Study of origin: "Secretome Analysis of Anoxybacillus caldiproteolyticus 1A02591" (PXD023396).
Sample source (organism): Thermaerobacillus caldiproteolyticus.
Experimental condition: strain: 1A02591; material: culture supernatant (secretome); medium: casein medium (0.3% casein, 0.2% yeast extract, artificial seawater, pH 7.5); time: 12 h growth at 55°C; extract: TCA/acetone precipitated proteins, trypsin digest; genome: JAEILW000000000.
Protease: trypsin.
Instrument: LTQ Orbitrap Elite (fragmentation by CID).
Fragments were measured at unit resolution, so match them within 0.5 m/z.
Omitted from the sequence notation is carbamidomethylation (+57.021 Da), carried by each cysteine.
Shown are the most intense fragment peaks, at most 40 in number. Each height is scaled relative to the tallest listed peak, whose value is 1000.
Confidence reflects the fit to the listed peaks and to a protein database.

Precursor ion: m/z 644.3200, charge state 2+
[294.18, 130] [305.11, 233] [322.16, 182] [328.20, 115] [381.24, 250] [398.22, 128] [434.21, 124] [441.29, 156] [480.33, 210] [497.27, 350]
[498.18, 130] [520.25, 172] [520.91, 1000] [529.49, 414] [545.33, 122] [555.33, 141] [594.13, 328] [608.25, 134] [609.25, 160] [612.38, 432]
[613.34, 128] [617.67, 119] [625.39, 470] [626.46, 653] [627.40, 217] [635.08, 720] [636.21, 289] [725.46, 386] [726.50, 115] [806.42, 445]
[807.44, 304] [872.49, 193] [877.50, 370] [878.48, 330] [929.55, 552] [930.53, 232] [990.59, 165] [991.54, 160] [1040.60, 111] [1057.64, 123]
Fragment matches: p-H2O++ (635.08); y8 (929.55); y5 (612.38); y9++ (529.49); y6 (725.46); y4 (497.27); y10++ (594.13); y3-NH3 (381.24); y8 13C (930.53); y4-NH3 (480.33); y7 or b8-H2O (872.49); y4 13C (498.18); y3 or b4-H2O (398.22); y5 13C (613.34); y9 (1057.64); b5-H2O (545.33); y6 13C (726.50); y9-NH3 (1040.60)
Proposed peptides:
1. TEQGFIDVNHK (high, 99%)
PTMs: none; Chemical formula: C56H86N16O19; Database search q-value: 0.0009; Species: Thermaerobacillus caldiproteolyticus; Precursor neutral mass: 1286.625 Da; Order not shown by the fragments: G4-F5, V8-K11